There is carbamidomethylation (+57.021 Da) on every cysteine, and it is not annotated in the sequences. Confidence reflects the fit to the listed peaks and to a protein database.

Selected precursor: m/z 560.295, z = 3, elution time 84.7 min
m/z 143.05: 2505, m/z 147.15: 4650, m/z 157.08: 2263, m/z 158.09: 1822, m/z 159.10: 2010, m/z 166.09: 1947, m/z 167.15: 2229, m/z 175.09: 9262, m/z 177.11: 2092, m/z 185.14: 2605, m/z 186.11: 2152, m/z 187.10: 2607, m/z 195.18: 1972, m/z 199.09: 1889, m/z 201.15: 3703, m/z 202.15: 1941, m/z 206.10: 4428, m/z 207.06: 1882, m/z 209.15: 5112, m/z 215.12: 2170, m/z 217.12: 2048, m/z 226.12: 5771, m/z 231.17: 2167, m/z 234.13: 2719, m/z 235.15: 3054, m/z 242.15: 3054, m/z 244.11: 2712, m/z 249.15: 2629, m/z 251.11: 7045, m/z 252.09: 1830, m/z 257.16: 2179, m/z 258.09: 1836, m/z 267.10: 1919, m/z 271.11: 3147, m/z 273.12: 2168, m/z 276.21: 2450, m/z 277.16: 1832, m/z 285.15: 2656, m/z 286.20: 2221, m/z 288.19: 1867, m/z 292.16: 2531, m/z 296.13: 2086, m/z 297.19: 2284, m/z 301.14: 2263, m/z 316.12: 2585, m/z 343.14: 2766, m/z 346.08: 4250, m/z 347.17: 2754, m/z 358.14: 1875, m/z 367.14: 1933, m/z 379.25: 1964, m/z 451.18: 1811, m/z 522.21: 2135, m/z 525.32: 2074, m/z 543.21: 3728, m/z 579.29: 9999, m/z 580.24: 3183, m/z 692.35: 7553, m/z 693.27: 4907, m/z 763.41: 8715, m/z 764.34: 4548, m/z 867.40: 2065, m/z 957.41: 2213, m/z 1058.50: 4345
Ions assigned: 175.09 y(1) +R, 288.19 y(2) +I, 226.12 y(3)²⁺ +Y, 692.35 y(6) +IGA, 763.41 y(7) +A, 957.41 y(9) +GH, 1058.50 y(10) +T, 157.08 y(1)-H2O, 271.11 y(2)-NH3, 251.11 a(2), 379.25 a(3), 451.18 y(3) or y(8)²⁺, 522.21 b(4) or y(4), 764.34 y(7) iso1
Call: MFKDVTGHAIGAYIR
How sure: confident
Modified residues: none
Bonds covered: 7 of 14
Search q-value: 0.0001
From protein: Right origin-binding protein (rob, P0ACI1)
Precursor neutral mass: 1677.863 Da
Residues the ladder does not order: M1-V5, G7-H8, I10-A12

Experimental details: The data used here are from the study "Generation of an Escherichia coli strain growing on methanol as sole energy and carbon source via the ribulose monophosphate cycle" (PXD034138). Taxon: Escherichia coli. The study compares the proteome of an ancestral methanol-dependent Escherichia coli strain (BW25113 ΔfrmA ΔtpiA expressing mdh, hps and phi) grown on methanol plus pyruvate with that of an evolved synthetic methylotroph grown on methanol alone. Five biological replicate cultures per strain were harvested at mid-exponential phase and analysed by label-free proteomics. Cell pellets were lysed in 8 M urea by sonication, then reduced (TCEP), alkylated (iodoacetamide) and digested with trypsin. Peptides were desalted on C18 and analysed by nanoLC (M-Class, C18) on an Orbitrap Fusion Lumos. Protease used: trypsin. Spectra from Orbitrap Fusion Lumos. Fragment m/z values are accurate only to about 0.5.